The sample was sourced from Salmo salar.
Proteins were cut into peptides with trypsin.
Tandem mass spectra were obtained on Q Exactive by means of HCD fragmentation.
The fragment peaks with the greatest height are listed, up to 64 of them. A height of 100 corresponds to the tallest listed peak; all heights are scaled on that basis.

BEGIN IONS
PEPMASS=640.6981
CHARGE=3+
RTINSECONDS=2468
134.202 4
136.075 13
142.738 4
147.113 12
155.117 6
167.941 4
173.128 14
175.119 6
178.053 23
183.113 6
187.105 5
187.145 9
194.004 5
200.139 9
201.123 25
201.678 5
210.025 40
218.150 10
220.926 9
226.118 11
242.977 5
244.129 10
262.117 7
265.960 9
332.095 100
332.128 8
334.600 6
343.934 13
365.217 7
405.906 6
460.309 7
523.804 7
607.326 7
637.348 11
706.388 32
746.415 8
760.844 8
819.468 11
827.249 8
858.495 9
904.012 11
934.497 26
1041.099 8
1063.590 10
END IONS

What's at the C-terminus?
The residue is lysine (K).

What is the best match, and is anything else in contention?
ISTDKTLVKDIVQNFAK (prob. 99%)

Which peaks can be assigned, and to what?
147.11 is y1, 173.13 is a2, 183.11 is y3^2, 200.14 is y2-H2O, 201.12 is b2, 218.15 is y2, 365.22 is y3, 607.33 is y5, 706.39 is y6, 819.47 is y7, 858.50 is b8, 904.01 is y16^2, 934.50 is y8

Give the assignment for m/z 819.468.
Assignment for m/z 819.468: y7, i.e. the last 7 residues (IVQNFAK), charge 1+.

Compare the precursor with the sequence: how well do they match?
Compared with the calculated m/z (640.6982), the error amounts to -0.2 ppm.

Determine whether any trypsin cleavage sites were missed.
The sequence shows 2: after K5 and K9.

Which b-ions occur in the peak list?
b2 and b8.